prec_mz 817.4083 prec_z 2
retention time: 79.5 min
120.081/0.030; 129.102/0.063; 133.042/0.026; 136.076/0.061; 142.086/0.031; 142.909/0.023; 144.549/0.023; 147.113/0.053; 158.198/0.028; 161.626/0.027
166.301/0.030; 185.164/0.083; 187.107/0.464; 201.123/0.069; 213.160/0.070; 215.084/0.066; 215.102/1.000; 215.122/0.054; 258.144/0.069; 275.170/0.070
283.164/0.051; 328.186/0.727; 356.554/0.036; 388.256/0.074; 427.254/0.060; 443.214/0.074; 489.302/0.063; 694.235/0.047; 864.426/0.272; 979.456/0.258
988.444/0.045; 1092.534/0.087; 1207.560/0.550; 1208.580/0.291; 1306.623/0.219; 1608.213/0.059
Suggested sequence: DVLVDLDSC(+57.02)QTLQK (confidence 0.99)
Chemical formula: C68H116N18O26S | Mass error: -0.5 ppm | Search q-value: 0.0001 | Stretches of unproven order: D1-V2, S8-Q10
Peak labels: y1 = 147.113; y2 = 275.170; y3 = 388.256; y4 = 489.302; y7 = 864.426; y8 = 979.456; y9 = 1092.534; y10 = 1207.560; y11 = 1306.623; b2 = 215.102; b3 = 328.186; b4 = 427.254; y1-18 = 129.102; y2-17 = 258.144; a2 = 187.107; VL-28 internal = 185.164; VL internal = 213.160; VDLD internal = 443.214; imm. C(cam) = 133.042

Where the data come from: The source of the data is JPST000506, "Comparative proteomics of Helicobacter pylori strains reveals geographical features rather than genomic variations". enzyme=trypsin.